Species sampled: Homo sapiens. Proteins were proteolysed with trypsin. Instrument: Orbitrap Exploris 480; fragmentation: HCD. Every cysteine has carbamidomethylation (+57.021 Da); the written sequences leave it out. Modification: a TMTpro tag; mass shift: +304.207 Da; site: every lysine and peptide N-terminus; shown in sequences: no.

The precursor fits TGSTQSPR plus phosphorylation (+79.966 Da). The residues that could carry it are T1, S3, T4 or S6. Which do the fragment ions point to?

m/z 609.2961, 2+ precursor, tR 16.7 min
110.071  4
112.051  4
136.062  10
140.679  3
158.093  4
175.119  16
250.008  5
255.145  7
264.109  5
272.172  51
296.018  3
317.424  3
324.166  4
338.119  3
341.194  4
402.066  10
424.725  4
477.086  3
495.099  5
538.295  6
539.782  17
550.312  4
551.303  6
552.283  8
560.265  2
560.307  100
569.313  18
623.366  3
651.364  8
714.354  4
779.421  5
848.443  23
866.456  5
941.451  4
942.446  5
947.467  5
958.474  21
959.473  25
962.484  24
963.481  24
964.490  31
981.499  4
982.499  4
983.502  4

The observation of b4+ at 651.364 and b5+ at 779.421 is consistent with S6 and inconsistent with T4. b3+ at 550.312, b4+ at 651.364 and b5+ at 779.421 will fit S6 but will not fit S3. With the modification on S6 there is a fit to b3+ at 550.312, b4+ at 651.364 and b5+ at 779.421; with it on T1 there is not. S6 bears the modification, and the peptide is TGSTQS[+79.9663]PR.

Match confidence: 99%
Explained peaks:
158.093,y1-NH3+
175.119,y1+
255.145,y2-NH3+
272.172,y2+
341.194,y3-H3PO4+
550.312,b3+
560.307,parent-H3PO4++
623.366,a4+
651.364,b4+
714.354,y7-H3PO4+
779.421,b5+
848.443,b6-H3PO4+